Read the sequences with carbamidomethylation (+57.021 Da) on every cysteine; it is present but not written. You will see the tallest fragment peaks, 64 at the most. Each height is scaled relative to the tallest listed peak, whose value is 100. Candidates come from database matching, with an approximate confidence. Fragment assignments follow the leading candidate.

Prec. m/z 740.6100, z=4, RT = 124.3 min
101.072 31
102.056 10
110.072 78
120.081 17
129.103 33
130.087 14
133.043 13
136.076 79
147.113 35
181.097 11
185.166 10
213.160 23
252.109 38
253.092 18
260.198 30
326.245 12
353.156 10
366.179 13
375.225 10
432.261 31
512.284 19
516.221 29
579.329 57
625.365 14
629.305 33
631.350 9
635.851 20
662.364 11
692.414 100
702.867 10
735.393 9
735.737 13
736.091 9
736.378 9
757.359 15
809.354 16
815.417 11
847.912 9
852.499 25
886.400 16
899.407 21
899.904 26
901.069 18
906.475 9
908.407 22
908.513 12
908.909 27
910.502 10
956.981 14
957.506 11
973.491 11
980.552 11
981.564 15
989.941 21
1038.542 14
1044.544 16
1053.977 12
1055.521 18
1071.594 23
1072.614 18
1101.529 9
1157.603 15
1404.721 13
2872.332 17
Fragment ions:
147.11  y1
260.20  y2
375.23  y3
512.28  y4
625.37  y5
852.50  y7
980.55  y8
906.48  y15++
1101.53  y18++
252.11  b2
353.16  b3
516.22  b4
629.31  b5
757.36  b6
886.40  b7
809.35  b13++
908.41  b15++
989.94  b16++
1053.98  b17++
129.10  y1-H2O
130.09  y1-NH3
662.36  y11-H2O++
899.41  b15-H2O++
899.90  b15-NH3++
253.09  internal HD
366.18  internal IHD
101.07  imm. Q
102.06  imm. E
110.07  imm. H
133.04  imm. C(cam)
136.08  imm. Y
908.91  b15++ M+1
981.56  y8 M+1
Top hit: HNTYLQECTGQREPTYQLNIHDIK as its M+1 isotope, 0.90
Elemental formula: C127H196N38O42S | Intensity explained: 57% | Bond coverage: 16 of 23 | Precursor neutral mass: 2958.411 Da (M+1 peak) | Residues whose order the peaks leave open: H1-N2, C8-T9, G10-E13, P14-T15, L18-N19

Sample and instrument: The analysed material came from Homo sapiens. Sample details: material: cells; extract: HLA class I bound peptides (immunoprecipitation); fraction: SCX fraction 3. Peptides were fragmented with HCD.